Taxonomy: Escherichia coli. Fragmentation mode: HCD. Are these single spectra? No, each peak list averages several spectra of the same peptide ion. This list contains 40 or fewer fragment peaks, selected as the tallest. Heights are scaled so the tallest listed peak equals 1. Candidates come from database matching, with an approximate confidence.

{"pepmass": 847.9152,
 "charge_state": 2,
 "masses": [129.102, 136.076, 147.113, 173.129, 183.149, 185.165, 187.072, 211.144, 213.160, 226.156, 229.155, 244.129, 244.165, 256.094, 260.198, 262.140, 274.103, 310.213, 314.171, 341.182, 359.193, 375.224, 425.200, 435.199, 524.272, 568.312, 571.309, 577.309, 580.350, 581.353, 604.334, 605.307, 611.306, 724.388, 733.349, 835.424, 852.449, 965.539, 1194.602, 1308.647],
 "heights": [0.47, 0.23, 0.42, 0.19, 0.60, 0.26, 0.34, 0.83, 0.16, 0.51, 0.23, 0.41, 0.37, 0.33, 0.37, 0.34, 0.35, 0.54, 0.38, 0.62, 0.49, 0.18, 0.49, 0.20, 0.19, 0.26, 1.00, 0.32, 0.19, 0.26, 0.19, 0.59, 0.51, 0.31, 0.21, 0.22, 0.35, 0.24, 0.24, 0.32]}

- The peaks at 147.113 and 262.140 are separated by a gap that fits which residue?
  The match is aspartate (D): gap 115.027, residue mass 115.027.

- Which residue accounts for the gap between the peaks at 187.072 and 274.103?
  gap=87.031; residue=serine (S); residue mass=87.032

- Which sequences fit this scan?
  GESLNDNIQLSVYDK
How sure: 99%

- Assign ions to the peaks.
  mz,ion
129.10,y1-18
136.08,imm. Y
147.11,y1
187.07,b2
244.13,y2-18
256.09,b3-18
262.14,y2
274.10,b3
425.20,y3
524.27,y4
611.31,y5
724.39,y6
835.42,y7-17
852.45,y7
965.54,y8
1194.60,y10
1308.65,y11

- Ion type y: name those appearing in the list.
  y1, y2, y3, y4, y5, y6, y7, y8, y10 and y11.